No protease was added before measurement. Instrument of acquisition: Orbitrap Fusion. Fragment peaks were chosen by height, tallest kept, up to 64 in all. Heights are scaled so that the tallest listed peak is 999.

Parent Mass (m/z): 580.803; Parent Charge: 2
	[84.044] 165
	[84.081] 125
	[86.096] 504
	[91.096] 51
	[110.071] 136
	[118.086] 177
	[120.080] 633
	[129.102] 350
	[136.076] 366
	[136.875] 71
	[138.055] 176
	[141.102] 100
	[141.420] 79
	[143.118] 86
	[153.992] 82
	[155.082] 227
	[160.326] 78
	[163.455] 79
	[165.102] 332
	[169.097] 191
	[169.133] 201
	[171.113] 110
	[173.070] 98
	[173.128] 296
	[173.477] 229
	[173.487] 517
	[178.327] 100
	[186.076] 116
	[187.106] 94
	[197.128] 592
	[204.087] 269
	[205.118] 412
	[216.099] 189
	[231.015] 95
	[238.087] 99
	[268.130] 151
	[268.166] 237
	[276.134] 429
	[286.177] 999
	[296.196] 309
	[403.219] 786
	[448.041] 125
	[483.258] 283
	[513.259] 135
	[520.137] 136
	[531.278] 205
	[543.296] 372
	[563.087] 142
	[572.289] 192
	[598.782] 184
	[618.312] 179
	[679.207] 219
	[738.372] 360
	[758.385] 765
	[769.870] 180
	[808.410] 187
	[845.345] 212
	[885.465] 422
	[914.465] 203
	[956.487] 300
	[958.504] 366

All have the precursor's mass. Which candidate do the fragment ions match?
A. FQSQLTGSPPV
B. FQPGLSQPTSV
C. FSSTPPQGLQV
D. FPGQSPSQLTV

Candidate B, FQPGLSQPTSV. Tally of matched b and y ions: 3 for A, 10 for B, 1 for C and 1 for D.

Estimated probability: 0.99
Interpreted peaks:
ion	m/z
y4	403.219
b7	758.385
Imm-F	120.080
Imm-L/I	86.096
b2	276.134
y9	885.465
y2	205.118
b5	543.296
b9	956.487
internal-PGLSQ	483.258
internal-PGL	268.166
y5	531.278
precursor-NH3(2+)	572.289
y6	618.312
y1	118.086
Imm-Q-NH3	84.044
y2-H2O	187.106